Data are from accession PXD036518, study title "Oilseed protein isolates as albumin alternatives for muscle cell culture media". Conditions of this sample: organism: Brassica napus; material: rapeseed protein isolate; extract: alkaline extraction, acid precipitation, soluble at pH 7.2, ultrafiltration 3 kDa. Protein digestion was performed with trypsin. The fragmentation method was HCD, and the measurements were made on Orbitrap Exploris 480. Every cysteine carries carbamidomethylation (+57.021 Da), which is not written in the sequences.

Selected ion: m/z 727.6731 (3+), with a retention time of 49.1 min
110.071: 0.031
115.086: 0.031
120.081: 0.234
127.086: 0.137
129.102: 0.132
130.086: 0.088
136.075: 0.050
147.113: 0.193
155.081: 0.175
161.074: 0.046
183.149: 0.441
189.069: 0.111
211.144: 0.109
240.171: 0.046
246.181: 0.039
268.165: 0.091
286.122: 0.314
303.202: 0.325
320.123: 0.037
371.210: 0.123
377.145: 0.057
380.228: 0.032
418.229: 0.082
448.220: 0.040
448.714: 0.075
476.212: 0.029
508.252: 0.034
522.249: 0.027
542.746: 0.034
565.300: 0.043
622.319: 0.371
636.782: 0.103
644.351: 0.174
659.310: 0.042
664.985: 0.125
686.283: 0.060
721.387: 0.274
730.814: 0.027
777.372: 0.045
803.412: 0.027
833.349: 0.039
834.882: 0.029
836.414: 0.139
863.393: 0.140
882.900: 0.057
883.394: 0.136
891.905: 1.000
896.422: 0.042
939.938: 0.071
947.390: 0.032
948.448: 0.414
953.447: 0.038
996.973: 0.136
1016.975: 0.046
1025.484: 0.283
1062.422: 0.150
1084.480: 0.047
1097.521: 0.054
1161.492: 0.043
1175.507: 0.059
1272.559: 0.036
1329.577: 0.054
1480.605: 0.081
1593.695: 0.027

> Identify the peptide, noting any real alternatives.
MGPLGGDRGNEFNDVGFDGVK, probability 0.99

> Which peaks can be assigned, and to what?
- y1, 147.113
- y2, 246.181
- y3, 303.202
- y4, 418.229
- y5, 565.300
- y6, 622.319
- y7, 721.387
- y8, 836.414
- y10, 1097.521
- y14 2+, 777.372
- y15 2+, 834.882
- y16 2+, 863.393
- y17 2+, 891.905
- y18 2+, 948.448
- y19 2+, 996.973
- y19 3+, 664.985
- y20 2+, 1025.484
- b2, 189.069
- b3, 286.122
- b11, 1084.480
- b11 2+, 542.746
- b14 2+, 730.814
- y1-H2O, 129.102
- y1-NH3, 130.086
- y17-H2O 2+, 882.900
- y17-NH3 2+, 883.394
- y18-NH3 2+, 939.938
- y20-NH3 2+, 1016.975
- a2, 161.074
- int(GP-CO), 127.086
- int(GP), 155.081
- int(PL-CO), 183.149
- int(PL), 211.144
- int(GPL), 268.165
- int(GFD), 320.123
- int(FND), 377.145
- int(FNDV), 476.212
- imm(F), 120.081